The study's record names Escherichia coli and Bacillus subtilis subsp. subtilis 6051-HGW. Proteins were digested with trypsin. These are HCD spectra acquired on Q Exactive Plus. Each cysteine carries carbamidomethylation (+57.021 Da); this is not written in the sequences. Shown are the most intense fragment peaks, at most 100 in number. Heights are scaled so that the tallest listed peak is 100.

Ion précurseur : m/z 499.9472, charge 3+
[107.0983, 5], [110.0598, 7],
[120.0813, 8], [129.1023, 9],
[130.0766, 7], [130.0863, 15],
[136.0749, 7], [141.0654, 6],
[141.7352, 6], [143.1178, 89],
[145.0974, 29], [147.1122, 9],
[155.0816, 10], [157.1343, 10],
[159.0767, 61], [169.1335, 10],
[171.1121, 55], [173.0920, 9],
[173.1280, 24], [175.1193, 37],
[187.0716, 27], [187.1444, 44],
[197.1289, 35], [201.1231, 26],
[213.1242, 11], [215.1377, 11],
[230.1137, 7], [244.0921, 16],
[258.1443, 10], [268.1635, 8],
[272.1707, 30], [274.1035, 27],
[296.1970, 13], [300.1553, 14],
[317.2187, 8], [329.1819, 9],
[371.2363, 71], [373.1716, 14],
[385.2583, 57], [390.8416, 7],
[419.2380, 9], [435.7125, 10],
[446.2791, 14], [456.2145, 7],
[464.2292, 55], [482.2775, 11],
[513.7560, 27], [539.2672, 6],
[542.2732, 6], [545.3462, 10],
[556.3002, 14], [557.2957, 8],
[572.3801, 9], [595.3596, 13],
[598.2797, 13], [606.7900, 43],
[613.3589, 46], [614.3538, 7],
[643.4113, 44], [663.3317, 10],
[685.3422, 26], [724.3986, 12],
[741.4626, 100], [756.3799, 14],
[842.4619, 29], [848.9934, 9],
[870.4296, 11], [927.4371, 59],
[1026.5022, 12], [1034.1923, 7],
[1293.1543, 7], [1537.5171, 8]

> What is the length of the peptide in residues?
It has 14 residues.

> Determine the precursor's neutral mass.
Mass (neutral) 1496.820 Da, computed as (m/z − 1.00728) × 3.

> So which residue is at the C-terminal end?
Arginine, i.e. R.

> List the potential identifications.
AVITGDVTQIDLPR
How sure: 99%
Lower-ranked matches: none found

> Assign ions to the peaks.
a2+: 143.1178
b2+: 171.1121
y1+: 175.1193
y2+: 272.1707
internal-TGD: 274.1035
internal-VTQ: 329.1819
internal-TGDV: 373.1716
y3+: 385.2583
y4-H2O+: 482.2775
b6+: 557.2957
y5-H2O+: 595.3596
y5+: 613.3589
y6-NH3+: 724.3986
y7+: 842.4619
Probably co-isolated: ATLGEVGNAEHMLR, charge 3, m/z 499.92; its peaks: b2+ 173.0920, y4+ 556.3002, y5+ 685.3422, y6+ 756.3799, y8+ 927.4371